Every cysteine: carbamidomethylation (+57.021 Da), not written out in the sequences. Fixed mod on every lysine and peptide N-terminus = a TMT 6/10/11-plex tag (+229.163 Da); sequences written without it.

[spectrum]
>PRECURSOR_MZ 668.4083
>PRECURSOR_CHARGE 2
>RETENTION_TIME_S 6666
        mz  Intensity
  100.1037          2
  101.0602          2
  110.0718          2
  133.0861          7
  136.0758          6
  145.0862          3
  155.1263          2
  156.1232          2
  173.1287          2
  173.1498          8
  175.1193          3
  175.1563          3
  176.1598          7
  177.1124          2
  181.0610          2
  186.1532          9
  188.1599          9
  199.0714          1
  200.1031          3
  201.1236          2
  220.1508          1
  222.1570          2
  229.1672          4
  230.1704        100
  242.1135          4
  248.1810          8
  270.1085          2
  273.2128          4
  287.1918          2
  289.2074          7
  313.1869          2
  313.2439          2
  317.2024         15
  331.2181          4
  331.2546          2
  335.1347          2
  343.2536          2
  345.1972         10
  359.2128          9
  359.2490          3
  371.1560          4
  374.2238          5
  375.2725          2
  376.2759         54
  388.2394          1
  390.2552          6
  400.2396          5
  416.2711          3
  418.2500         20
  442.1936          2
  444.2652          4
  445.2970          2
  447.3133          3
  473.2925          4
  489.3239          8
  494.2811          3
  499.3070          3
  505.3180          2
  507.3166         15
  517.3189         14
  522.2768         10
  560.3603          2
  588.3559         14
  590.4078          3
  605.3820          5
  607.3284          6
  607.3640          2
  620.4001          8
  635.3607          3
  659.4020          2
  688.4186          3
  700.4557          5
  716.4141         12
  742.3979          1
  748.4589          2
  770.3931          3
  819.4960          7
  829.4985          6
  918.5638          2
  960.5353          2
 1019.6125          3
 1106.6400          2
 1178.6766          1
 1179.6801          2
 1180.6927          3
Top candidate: STVAQLMK [99%]
PTMs: only the fixed ones
Elemental formula: C53[13C]8H108N12[15N]2O16S
Share of listed intensity explained: 60%
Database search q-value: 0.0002
Measured neutral mass: 1334.802 Da
Order not fixed by the main ion series: none
Ions assigned: whole tag = 230.1704 | y1 = 376.2759 | b2 = 418.2500 | y2 = 507.3166 | b1 = 317.2024 | b3 = 517.3189 | b4 = 588.3559 | b5 = 716.4141 | y3 = 620.4001 | a3 = 489.3239 | y5 = 819.4960 | a1 = 289.2074 | b6 = 829.4985 | a2 = 390.2552 | b2-H2O = 400.2396 | y1-NH3 = 359.2490 | y7 = 1019.6125 | b3-H2O = 499.3070 | a5 = 688.4186 | y6 = 918.5638 | y4 = 748.4589 | a4 = 560.3603 | p-H2O(2+) = 659.4020 | b7 = 960.5353 | AQL internal = 313.1869

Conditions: Species of origin: Emiliania huxleyi. The protease used was trypsin. Instrument: Q Exactive HF, HCD.